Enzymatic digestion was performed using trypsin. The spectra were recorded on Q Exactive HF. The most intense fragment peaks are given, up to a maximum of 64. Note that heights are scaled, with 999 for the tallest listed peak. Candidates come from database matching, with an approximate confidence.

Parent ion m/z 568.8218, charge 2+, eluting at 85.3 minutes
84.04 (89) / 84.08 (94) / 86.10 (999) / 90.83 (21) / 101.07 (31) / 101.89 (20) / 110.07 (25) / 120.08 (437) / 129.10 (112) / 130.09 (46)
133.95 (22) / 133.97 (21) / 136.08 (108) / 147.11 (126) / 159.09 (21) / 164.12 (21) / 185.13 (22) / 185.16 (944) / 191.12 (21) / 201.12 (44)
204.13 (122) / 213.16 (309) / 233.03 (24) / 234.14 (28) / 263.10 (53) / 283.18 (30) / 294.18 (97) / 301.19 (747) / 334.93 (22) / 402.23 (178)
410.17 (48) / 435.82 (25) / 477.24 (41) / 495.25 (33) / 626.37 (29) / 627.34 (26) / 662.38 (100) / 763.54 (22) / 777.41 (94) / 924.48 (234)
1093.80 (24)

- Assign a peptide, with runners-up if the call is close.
  LVFDFLTPGK - 99%

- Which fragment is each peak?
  [(84.08, "imm(K-NH3)"), (86.10, "imm(L/I)"), (120.08, "imm(F)"), (129.10, "y1-H2O"), (130.09, "y1-NH3"), (147.11, "y1"), (185.16, "a2"), (204.13, "y2"), (213.16, "b2"), (263.10, "FD internal"), (283.18, "y3-H2O"), (301.19, "y3"), (402.23, "y4"), (410.17, "FDF internal"), (662.38, "y6"), (777.41, "y7"), (924.48, "y8")]

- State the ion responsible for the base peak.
  At m/z 86.10 the ion is imm(L/I), which denotes the immonium ion of leucine or isoleucine.